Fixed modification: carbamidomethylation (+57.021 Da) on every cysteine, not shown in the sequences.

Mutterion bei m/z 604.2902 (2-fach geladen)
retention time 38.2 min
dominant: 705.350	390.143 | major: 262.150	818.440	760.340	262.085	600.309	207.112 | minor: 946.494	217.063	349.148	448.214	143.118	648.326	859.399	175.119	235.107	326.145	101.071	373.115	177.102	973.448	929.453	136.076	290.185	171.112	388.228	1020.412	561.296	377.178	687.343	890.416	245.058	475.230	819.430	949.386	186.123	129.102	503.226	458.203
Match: M[Oxidation]NQIGSLADSR, very high
Elemental formula: C47H82N16O19S; Mass error: -0.4 ppm; Share of listed intensity explained: 64%; Bond coverage: 9 of 10; Observed mass: 1206.566 Da; Residues whose order the peaks leave open: M1-N2
Fragment assignments: 705.350 y7+ | 390.143 b3+ | 262.150 y2+ | 818.440 y8+ | 262.085 b2+ | 946.494 y9+ | 448.214 y4+ | 143.118 int. IG-CO | 648.326 y6+ | 175.119 y1+ | 326.145 b3-CH4SO+ | 101.071 Q immonium | 373.115 b3-NH3+ | 171.112 int. IG | 561.296 y5+ | 377.178 y3+ | 687.343 y7-H2O+ | 245.058 b2-NH3+ | 475.230 a4+ | 503.226 b4+

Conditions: The material is from Marchantia polymorpha. Protease: trypsin. The mass spectrometer used was Q Exactive Plus, with HCD as the fragmentation method.